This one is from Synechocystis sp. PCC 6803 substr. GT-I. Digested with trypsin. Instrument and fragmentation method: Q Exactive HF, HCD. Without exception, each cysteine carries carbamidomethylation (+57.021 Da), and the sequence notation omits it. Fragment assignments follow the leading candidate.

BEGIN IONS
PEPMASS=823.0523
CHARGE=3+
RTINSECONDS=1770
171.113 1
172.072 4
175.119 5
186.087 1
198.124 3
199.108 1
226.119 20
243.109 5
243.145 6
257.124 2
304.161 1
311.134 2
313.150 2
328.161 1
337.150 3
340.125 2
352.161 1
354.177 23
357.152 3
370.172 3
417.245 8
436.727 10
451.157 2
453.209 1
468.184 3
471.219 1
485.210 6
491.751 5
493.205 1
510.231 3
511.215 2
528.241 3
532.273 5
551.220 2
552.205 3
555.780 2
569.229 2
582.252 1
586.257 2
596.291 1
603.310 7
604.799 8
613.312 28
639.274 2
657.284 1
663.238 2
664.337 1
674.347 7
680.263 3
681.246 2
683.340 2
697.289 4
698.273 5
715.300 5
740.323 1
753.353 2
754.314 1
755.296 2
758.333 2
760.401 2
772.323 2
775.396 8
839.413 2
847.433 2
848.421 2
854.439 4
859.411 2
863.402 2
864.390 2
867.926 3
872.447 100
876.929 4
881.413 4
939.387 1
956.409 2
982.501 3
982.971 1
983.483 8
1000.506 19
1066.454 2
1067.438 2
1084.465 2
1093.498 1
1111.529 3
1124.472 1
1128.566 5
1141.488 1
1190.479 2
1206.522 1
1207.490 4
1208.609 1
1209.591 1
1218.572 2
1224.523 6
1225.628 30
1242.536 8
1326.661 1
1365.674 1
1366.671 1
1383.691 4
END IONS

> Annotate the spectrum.
175.119  y1
304.161  y2
417.245  y3
532.273  y4
603.310  y5
674.347  y6
775.396  y7
872.447  y8
436.727  y8(2+)
1000.506  y9
1128.566  y10
1225.628  y11
613.312  y11(2+)
1326.661  y12
1383.691  y13
848.421  y16(2+)
876.929  y17(2+)
172.072  b2
243.109  b3
357.152  b4
485.210  b5
586.257  b6
715.300  b7
772.323  b8
956.409  b10
1084.465  b11
1141.488  b12
1242.536  b13
854.439  y8-H2O
982.501  y9-H2O
983.483  y9-NH3
491.751  y9-H2O(2+)
1111.529  y10-NH3
555.780  y10-H2O(2+)
604.799  y11-NH3(2+)
1365.674  y13-H2O
1366.671  y13-NH3
683.340  y13-H2O(2+)
839.413  y16-H2O(2+)
867.926  y17-H2O(2+)
982.971  y19-H2O(2+)
340.125  b4-NH3
468.184  b5-NH3
569.229  b6-NH3
697.289  b7-H2O
698.273  b7-NH3
754.314  b8-H2O
755.296  b8-NH3
939.387  b10-NH3
1066.454  b11-H2O
1067.438  b11-NH3
1224.523  b13-H2O
171.113  internal-TP-CO
186.087  internal-NA
198.124  internal-PQ-CO
199.108  internal-TP
226.119  internal-PQ
257.124  internal-QQ
313.150  internal-PSQ
354.177  internal-PQQ
370.172  internal-GPSQ
471.219  internal-PSQGT

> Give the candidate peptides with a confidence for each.
GNANQTEGPSQGTPQQPTAADLER
Conf.: secure, 99%
Looks chimeric with: QAQVDQQSPEVLM(+15.99)R [z=2] - b3 328.161, y6 760.401, y7 847.433, y10 1218.572